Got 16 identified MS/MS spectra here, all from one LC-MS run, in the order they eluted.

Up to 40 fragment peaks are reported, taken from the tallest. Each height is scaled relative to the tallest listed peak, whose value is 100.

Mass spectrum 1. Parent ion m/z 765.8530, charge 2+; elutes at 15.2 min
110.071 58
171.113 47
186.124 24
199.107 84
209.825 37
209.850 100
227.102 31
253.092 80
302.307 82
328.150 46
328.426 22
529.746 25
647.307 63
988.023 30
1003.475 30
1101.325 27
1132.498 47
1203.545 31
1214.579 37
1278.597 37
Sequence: TPEAEQDINNNTGK
Estimated probability: 90%
Modified residues: none | Elemental formula: C61H99N19O27 | Calculated mass: 1529.6958 Da | Bonds covered: 4 of 13
Peak annotations: 171.113 [a2]; 186.124 [y2-H2O]; 199.107 [b2]; 328.150 [b3]; 647.307 [y6]; 1003.475 [y9]; 1203.545 [y11]

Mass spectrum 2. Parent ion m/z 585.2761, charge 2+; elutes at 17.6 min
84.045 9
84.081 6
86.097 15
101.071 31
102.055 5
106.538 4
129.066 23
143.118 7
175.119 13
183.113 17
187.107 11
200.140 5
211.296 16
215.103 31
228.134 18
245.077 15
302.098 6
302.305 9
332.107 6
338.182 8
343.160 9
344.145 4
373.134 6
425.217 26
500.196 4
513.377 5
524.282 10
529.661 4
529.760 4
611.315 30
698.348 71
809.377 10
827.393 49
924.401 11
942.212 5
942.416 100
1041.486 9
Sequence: GAVDESSVSYR
Estimated probability: 99%
Modified residues: none | Elemental formula: C48H76N14O20 | Calculated mass: 1168.5360 Da | Bonds covered: 9 of 10
Peak annotations: 84.045 [imm E-H2O]; 101.071 [a2]; 102.055 [imm E]; 129.066 [b2]; 175.119 [y1]; 187.107 [internal-SV]; 200.140 [a3]; 215.103 [internal-VD]; 228.134 [b3]; 245.077 [internal-DE]; 332.107 [internal-DES]; 338.182 [y2]; 343.160 [b4]; 344.145 [internal-VDE]; 425.217 [y3]; 524.282 [y4]; 611.315 [y5]; 698.348 [y6]; 809.377 [y7-H2O]; 827.393 [y7]; 924.401 [y8-H2O]; 942.416 [y8]; 1041.486 [y9]

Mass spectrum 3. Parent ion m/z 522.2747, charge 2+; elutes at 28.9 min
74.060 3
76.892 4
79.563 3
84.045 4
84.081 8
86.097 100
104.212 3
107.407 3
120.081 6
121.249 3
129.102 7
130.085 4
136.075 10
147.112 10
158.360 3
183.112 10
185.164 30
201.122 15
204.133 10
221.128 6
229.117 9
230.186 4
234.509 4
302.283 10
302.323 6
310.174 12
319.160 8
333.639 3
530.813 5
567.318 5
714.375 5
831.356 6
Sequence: LDTFSAVYK
Estimated probability: 98%
Modified residues: none | Elemental formula: C49H74N10O15 | Calculated mass: 1042.5335 Da | Bonds covered: 5 of 8
Peak annotations: 74.060 [imm T]; 84.081 [imm K-NH3]; 86.097 [imm L/I]; 120.081 [imm F]; 129.102 [y1-H2O]; 130.085 [y1-NH3]; 136.075 [imm Y]; 147.112 [y1]; 201.122 [a2]; 229.117 [b2]; 310.174 [y2]; 567.318 [y5]; 714.375 [y6]

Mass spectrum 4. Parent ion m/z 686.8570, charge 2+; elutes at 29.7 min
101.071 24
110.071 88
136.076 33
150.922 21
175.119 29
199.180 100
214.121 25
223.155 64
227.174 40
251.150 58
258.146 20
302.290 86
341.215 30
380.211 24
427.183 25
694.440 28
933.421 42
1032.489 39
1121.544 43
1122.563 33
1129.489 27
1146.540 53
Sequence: IINVDDIQEASR
Estimated probability: 90%
Modified residues: none | Elemental formula: C57H97N17O22 | Calculated mass: 1371.6994 Da | Bonds covered: 4 of 11
Peak annotations: 101.071 [imm Q]; 175.119 [y1]; 199.180 [a2]; 227.174 [b2]; 341.215 [b3]; 933.421 [y8]; 1032.489 [y9]; 1146.540 [y10]

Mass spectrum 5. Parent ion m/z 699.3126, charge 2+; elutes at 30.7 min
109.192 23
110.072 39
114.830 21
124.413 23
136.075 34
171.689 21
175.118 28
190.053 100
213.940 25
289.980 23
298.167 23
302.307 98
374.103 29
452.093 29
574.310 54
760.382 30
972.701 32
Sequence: (ac)-M(ox)DSFVADHYVR
Estimated probability: 90%
Modified residues: acetylation on the N-terminus and oxidation on M1 | Elemental formula: C61H88N16O20S | Calculated mass: 1396.6082 Da | Bonds covered: 4 of 10
Peak annotations: 110.072 [imm H]; 136.075 [imm Y]; 175.118 [y1]; 190.053 [b1]; 374.103 [b3-H2O]; 574.310 [y4]; 760.382 [y6]

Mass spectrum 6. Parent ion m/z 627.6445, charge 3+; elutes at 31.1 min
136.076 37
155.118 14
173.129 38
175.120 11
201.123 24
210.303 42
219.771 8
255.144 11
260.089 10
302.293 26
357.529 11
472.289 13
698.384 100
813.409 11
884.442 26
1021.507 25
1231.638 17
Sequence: LSGDYNPLHADPELSPR
Estimated probability: 99%
Modified residues: none | Elemental formula: C82H125N23O28 | Calculated mass: 1879.9064 Da | Bonds covered: 8 of 16
Peak annotations: 136.076 [imm Y]; 173.129 [a2]; 175.120 [y1]; 201.123 [b2]; 255.144 [y2-NH3]; 260.089 [internal-SGD]; 472.289 [y4]; 698.384 [y6]; 813.409 [y7]; 884.442 [y8]; 1021.507 [y9]; 1231.638 [y11]

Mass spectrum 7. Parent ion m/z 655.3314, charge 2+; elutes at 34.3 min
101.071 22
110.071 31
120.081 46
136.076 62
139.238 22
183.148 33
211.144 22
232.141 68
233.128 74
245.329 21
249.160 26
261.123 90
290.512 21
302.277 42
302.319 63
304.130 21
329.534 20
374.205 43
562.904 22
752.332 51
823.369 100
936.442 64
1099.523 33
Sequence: IPYIASGGFGDGR
Estimated probability: 90%
Modified residues: none | Elemental formula: C59H88N16O18 | Calculated mass: 1308.6463 Da | Bonds covered: 5 of 12
Peak annotations: 120.081 [imm F]; 136.076 [imm Y]; 183.148 [a2]; 211.144 [b2]; 232.141 [y2]; 233.128 [internal-PY-CO]; 261.123 [internal-PY]; 374.205 [b3]; 752.332 [y8]; 823.369 [y9]; 936.442 [y10]; 1099.523 [y11]

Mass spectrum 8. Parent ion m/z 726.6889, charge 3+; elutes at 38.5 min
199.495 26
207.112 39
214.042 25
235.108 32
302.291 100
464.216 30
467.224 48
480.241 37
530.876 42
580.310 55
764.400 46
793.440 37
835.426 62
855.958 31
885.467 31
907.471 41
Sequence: DTLHLVNNESGYAANVFADK
Estimated probability: 90%
Modified residues: none | Elemental formula: C95H144N26O33 | Calculated mass: 2177.0389 Da | Bonds covered: 6 of 19
Peak annotations: 207.112 [internal-YA-CO]; 235.108 [internal-YA]; 467.224 [b4]; 480.241 [y4]; 580.310 [b5]; 764.400 [y7]; 835.426 [y8]; 907.471 [b8]

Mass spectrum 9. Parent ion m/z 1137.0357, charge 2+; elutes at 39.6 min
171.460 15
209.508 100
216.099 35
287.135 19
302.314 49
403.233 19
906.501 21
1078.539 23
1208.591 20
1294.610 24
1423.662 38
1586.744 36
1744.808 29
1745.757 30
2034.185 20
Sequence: SQAEISAYESEGDYVIQVER
Estimated probability: 90%
Modified residues: none | Elemental formula: C97H149N25O38 | Calculated mass: 2272.0495 Da | Bonds covered: 9 of 19
Peak annotations: 216.099 [b2]; 287.135 [b3]; 403.233 [y3]; 906.501 [y7]; 1078.539 [y9]; 1294.610 [y11]; 1423.662 [y12]; 1586.744 [y13]; 1744.808 [y15]

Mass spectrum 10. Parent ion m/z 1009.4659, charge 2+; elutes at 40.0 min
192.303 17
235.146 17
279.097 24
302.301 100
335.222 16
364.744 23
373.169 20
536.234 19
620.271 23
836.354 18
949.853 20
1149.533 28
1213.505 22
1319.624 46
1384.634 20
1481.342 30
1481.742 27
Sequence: GSIDYVGINQYTSYYM(ox)K
Estimated probability: 90%
Modified residues: oxidation on M16 | Elemental formula: C91H132N20O30S | Calculated mass: 2016.9139 Da | Bonds covered: 4 of 16
Peak annotations: 373.169 [b4]; 536.234 [b5]; 620.271 [y4]; 1213.505 [y9]; 1319.624 [y11-CH4SO]

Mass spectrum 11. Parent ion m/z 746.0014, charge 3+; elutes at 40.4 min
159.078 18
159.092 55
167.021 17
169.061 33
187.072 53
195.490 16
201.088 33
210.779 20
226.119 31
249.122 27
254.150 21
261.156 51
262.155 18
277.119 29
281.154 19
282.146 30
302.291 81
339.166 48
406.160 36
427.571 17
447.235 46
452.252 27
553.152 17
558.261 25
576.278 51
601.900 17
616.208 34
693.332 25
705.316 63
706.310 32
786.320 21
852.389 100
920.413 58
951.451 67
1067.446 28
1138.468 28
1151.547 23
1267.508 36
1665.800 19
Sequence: EGLGLSHDEM(ox)AEVFEEWNK
Estimated probability: 90%
Modified residues: oxidation on M10 | Elemental formula: C97H142N24O35S | Calculated mass: 2234.9790 Da | Bonds covered: 8 of 18
Peak annotations: 159.078 [a2]; 159.092 [imm W]; 169.061 [b2-H2O]; 187.072 [b2]; 201.088 [internal-AE]; 249.122 [internal-FE-CO]; 261.156 [y2]; 277.119 [internal-FE]; 282.146 [b3-H2O]; 339.166 [b4-H2O]; 406.160 [internal-FEE]; 447.235 [y3]; 452.252 [b5-H2O]; 558.261 [y4-H2O]; 576.278 [y4]; 705.316 [y5]; 852.389 [y6]; 920.413 [b9-H2O]; 951.451 [y7]; 1067.446 [b10-H2O]; 1151.547 [y9]

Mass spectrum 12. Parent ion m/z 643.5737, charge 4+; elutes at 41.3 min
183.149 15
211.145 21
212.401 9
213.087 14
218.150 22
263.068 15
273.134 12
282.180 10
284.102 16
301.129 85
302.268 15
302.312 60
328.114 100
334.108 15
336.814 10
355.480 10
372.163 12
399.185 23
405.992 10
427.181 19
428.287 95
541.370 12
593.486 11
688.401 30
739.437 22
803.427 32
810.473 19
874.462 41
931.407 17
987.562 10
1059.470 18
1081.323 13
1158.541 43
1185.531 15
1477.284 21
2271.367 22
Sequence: YHAQFFHQVPDDVLADM(ox)LPLAK
Estimated probability: 99%
Modified residues: oxidation on M17 | Elemental formula: C119H175N29O33S | Calculated mass: 2570.2628 Da | Bonds covered: 12 of 21
Peak annotations: 183.149 [internal-LP-CO]; 211.145 [internal-LP]; 213.087 [internal-PD]; 218.150 [y2]; 263.068 [internal-DM(ox)]; 273.134 [a2]; 282.180 [internal-PLA]; 301.129 [b2]; 328.114 [internal-PDD]; 372.163 [b3]; 427.181 [internal-VPDD]; 428.287 [y4]; 541.370 [y5]; 688.401 [y6]; 803.427 [y7]; 874.462 [y8]; 931.407 [b7]; 987.562 [y9]; 1059.470 [b8]; 1158.541 [b9]

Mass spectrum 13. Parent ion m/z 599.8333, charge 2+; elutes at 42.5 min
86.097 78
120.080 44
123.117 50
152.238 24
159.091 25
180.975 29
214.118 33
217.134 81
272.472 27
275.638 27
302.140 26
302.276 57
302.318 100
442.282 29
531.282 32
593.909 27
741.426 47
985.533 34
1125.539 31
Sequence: VNPFADIPLGR
Estimated probability: 90%
Modified residues: none | Elemental formula: C55H87N15O15 | Calculated mass: 1197.6506 Da | Bonds covered: 3 of 10
Peak annotations: 86.097 [imm L/I]; 120.080 [imm F]; 214.118 [b2]; 442.282 [y4]; 741.426 [y7]; 985.533 [y9]

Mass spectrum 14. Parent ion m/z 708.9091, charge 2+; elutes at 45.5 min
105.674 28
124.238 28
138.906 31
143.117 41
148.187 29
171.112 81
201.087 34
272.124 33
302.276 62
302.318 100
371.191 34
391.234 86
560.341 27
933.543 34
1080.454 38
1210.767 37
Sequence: VAEAIASITGLPFK
Estimated probability: 90%
Modified residues: none | Elemental formula: C66H109N15O19 | Calculated mass: 1415.8024 Da | Bonds covered: 4 of 13
Peak annotations: 143.117 [a2]; 171.112 [b2]; 272.124 [internal-AEA]; 371.191 [b4]; 391.234 [y3]; 933.543 [y9]

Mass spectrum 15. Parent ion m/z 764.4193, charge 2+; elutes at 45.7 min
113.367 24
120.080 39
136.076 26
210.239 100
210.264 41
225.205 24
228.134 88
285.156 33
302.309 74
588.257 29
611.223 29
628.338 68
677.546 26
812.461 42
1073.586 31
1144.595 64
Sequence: NLGVANFAIPNLER
Estimated probability: 90%
Modified residues: none | Elemental formula: C68H110N20O20 | Calculated mass: 1526.8205 Da | Bonds covered: 6 of 13
Peak annotations: 120.080 [imm F]; 228.134 [b2]; 285.156 [b3]; 628.338 [y5]; 812.461 [y7]; 1073.586 [y9]; 1144.595 [y10]

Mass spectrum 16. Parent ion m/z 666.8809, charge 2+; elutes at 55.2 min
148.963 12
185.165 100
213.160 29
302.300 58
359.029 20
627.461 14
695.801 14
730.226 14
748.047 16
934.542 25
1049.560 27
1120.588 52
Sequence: VIADGTLLDFLR
Estimated probability: 90%
Modified residues: none | Elemental formula: C61H101N15O18 | Calculated mass: 1331.7449 Da | Bonds covered: 3 of 11
Peak annotations: 185.165 [a2]; 213.160 [b2]; 934.542 [y8]; 1049.560 [y9]; 1120.588 [y10]

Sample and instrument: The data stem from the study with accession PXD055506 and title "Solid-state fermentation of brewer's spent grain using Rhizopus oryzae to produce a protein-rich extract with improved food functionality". Species in the dataset: Hordeum vulgare and Rhizopus arrhizus. The sample: treatment: solid-state fermentation with Rhizopus oryzae; material: brewer's spent grain. enzyme=trypsin. MS2 spectra: HCD, acquired on Q Exactive HF.